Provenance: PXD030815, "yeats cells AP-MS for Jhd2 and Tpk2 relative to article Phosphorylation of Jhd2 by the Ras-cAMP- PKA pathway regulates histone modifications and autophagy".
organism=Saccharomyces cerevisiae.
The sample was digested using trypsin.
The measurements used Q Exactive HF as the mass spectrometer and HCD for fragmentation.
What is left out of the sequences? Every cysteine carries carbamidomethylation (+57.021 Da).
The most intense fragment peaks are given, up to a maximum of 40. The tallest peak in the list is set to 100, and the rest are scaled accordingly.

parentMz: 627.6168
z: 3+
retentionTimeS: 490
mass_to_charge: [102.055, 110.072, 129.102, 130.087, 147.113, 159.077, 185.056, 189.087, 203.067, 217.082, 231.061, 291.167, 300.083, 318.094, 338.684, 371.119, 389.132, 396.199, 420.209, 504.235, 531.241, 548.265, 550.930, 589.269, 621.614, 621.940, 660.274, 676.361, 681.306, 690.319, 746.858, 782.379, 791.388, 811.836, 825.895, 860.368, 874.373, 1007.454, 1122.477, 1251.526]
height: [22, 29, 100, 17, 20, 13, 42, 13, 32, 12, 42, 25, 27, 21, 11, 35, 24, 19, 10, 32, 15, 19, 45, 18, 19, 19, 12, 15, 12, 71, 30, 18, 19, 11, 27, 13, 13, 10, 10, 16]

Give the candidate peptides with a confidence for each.
DDSAIKEDSEDKQESGK, 99%

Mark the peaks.
129.102: y(1)-H2O, 690.319: y(12)++, 550.930: y(15)+++, 231.061: b(2), 371.119: b(4)-H2O, 203.067: a(2), 504.235: y(9)++, 746.858: y(13)++, 825.895: y(15)++, 300.083: b(3)-H2O, 291.167: y(3), 389.132: b(4), 102.055: E immonium, 318.094: b(3), 147.113: y(1), 621.614: prec-H2O+++, 621.940: prec-NH3+++, 791.388: y(7), 548.265: y(5), 396.199: y(7)++, 782.379: y(14)++, 130.087: y(1)-NH3, 1251.526: y(11), 531.241: y(5)-NH3, 676.361: y(6), 159.077: internal SA, 874.373: b(8), 189.087: internal SE-CO, 681.306: y(12)-H2O++, 217.082: internal SE, 338.684: y(6)++, 1007.454: y(9), 420.209: y(4)